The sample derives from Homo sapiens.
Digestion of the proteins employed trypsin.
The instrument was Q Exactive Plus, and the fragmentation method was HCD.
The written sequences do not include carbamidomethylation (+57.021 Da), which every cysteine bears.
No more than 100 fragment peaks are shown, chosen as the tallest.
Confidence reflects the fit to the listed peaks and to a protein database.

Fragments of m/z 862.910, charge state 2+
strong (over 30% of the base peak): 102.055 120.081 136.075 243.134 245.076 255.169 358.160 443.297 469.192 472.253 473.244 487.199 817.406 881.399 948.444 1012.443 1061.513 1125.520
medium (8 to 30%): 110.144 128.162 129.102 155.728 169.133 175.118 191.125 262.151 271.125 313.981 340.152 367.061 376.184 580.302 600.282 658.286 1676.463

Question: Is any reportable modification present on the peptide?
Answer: Yes. What should be reported: oxidation on M10.

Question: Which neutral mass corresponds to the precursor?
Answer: The expression (m/z − 1.00728) × 2 evaluates to 1723.805 Da.

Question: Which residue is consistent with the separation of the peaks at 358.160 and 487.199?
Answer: The residue matching the gap of 129.039 is glutamate (E), residue mass 129.043.

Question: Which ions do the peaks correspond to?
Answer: y1 (175.118), y2 (262.151), y7 (881.399), y8 (1012.443), y9 (1125.520), b2 (245.076), b3 (358.160), b4 (487.199), b5 (600.282), y7-CH4SO (817.406), y8-CH4SO (948.444), b3-H2O (340.152), b4-H2O (469.192), a1 (102.055), internal-LE (243.134)

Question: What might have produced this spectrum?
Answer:
  EDLELIMTEM(ox)EISR: confident

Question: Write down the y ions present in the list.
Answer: y1, y2, y7, y8 and y9.

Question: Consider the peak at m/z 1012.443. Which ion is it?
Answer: m/z: 1012.443 | Ion: y8 | Description: the last 8 residues (MTEMEISR), charge 1+